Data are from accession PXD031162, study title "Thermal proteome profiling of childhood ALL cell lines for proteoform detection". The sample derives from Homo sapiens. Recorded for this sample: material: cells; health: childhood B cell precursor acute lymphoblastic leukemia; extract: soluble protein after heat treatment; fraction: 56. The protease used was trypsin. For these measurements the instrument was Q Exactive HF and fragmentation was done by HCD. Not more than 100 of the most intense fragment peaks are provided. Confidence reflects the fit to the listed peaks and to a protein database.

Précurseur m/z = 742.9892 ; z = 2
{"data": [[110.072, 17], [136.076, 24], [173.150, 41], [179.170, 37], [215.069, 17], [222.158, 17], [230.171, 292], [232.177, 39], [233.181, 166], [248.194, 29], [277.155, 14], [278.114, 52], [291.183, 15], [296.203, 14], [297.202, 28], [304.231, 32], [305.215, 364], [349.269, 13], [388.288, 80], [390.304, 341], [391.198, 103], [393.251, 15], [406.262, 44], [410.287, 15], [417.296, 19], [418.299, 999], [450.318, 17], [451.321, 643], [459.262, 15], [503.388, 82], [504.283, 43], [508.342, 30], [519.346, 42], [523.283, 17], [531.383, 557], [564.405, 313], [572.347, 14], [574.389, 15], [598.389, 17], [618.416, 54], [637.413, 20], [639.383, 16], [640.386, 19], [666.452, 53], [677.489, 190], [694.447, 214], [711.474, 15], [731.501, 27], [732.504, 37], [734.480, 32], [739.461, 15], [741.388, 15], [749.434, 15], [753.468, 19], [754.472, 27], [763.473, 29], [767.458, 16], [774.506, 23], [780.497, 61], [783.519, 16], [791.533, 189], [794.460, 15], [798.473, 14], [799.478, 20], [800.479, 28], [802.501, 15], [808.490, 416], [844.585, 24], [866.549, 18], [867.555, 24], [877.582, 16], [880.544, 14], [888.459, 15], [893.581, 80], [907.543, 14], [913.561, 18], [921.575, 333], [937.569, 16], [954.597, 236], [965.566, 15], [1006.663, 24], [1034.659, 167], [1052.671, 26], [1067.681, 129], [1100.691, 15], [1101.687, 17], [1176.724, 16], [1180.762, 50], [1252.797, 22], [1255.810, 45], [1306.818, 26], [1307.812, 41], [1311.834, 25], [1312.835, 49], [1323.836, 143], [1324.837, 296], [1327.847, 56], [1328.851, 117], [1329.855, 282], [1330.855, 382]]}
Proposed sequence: [TMTpro]-LIYNLLK[TMTpro]
Assignment confidence: firm, 99%
Runners-up: none in contention
Mods: a TMTpro tag on the N-terminus and a TMTpro tag on K7 | Calculated mass: 1483.9623 Da | Mass error: +1.0 ppm | Matched intensity: 63% | Protein match: L-lactate dehydrogenase A chain (LDHA, P00338) | Position in protein: 8-14 | Protein's organism: Homo sapiens | Neutral mass: 1483.964 Da | Specificity: one end was not made by the enzyme
Peak labels: 451.321 -> y1, 564.405 -> y2, 677.489 -> y3, 791.533 -> y4, 954.597 -> y5, 1067.681 -> y6, 418.299 -> b1, 531.383 -> b2, 694.447 -> b3, 808.490 -> b4, 921.575 -> b5, 1034.659 -> b6, 774.506 -> y4-NH3, 937.569 -> y5-NH3, 390.304 -> a1, 503.388 -> a2, 666.452 -> a3, 780.497 -> a4, 893.581 -> a5, 1006.663 -> a6, 734.480 -> parent-NH3++, 277.155 -> internal IY, 278.114 -> internal YN, 391.198 -> internal IYN, 504.283 -> internal IYNL, 136.076 -> imm Y, 305.215 -> tag ion